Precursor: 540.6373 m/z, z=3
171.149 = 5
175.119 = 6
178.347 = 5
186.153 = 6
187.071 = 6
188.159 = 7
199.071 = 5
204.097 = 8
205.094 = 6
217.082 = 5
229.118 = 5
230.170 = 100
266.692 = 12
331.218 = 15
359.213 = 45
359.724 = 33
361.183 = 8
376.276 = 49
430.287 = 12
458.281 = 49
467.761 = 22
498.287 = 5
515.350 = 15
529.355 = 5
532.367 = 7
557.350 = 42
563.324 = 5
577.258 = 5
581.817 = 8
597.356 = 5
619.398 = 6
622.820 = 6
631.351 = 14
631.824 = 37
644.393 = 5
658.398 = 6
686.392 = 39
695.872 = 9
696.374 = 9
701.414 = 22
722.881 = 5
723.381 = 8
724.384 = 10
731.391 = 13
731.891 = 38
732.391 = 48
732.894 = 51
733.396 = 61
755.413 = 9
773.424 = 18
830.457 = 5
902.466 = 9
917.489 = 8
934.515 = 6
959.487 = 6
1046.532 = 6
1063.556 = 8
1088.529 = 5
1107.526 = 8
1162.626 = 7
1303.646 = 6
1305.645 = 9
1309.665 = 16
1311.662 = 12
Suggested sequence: [+229.1629]-EVVESEGERK[+229.1629]
Confidence in the match: almost certain, 99%
Modifications: a TMT 6/10/11-plex tag on the N-terminus and a TMT 6/10/11-plex tag on K10 | Elemental formula: C63[13C]8H120N16[15N]2O24 | Precursor mass error: -1.9 ppm | Matched intensity: 57% | Backbone bonds with an ion: 9 of 9 | Species: Homo sapiens | Neutral mass: 1618.890 Da
Peaks accounted for: 187.071 [int. EG]; 199.071 [int. ES-H2O]; 217.082 [int. ES]; 229.118 [int. VE]; 230.170 [whole tag]; 266.692 [y2++]; 359.213 [b1]; 359.724 [y4++]; 376.276 [y1]; 430.287 [a2]; 458.281 [b2]; 467.761 [y6++]; 515.350 [y2-NH3]; 529.355 [a3]; 557.350 [b3]; 581.817 [y8++]; 622.820 [b9++]; 631.351 [y9++]; 644.393 [y3-NH3]; 658.398 [a4]; 686.392 [b4]; 701.414 [y4-NH3]; 755.413 [b5-H2O]; 773.424 [b5]; 830.457 [y5-NH3]; 902.466 [b6]; 917.489 [y6-NH3]; 934.515 [y6]; 959.487 [b7]; 1046.532 [y7-NH3]; 1063.556 [y7]; 1088.529 [b8]; 1162.626 [y8]

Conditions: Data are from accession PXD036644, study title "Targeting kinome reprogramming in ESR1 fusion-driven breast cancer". The study covers Homo sapiens and Mus musculus. Experimental condition: material: patient-derived xenograft tumor; clinical group: ER-positive breast cancer; fraction: 05. Cleavage enzyme: trypsin. Which instrument and fragmentation? LTQ Orbitrap and HCD.